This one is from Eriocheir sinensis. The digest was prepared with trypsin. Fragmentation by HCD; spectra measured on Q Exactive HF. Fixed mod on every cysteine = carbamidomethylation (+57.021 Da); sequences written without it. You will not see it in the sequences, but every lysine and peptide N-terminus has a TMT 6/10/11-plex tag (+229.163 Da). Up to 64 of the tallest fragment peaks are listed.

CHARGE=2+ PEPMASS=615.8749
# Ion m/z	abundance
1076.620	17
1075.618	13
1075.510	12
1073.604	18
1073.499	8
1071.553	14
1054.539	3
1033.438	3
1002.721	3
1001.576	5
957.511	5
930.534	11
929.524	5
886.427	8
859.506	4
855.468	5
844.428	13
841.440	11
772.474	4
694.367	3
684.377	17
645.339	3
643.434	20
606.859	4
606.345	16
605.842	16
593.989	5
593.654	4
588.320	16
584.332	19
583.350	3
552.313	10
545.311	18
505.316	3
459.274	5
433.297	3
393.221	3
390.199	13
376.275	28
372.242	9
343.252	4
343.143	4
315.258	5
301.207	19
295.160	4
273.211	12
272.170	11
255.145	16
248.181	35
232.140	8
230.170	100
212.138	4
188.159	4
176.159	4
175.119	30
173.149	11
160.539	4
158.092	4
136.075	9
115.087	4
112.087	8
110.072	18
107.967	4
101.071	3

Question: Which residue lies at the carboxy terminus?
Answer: Residue: lysine (K).

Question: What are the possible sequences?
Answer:
1. AASEGPLK 98%

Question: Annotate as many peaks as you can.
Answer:
m/z 376.275: y1 +K
m/z 643.434: y4 +GPL
m/z 772.474: y5 +E
m/z 859.506: y6 +S
m/z 930.534: y7 +A
m/z 301.207: b1 +A
m/z 372.242: b2 +A
m/z 459.274: b3 +S
m/z 588.320: b4 +E
m/z 645.339: b5 +G
m/z 855.468: b7 +PL
m/z 273.211: a1
m/z 230.170: intact tag

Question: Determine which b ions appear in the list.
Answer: b1, b2, b3, b4, b5 and b7.

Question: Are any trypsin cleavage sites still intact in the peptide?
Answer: None were missed.

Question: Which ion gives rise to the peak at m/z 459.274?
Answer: The annotation at m/z 459.274 is b3, which stands for the first 3 residues (AAS), charge 1+.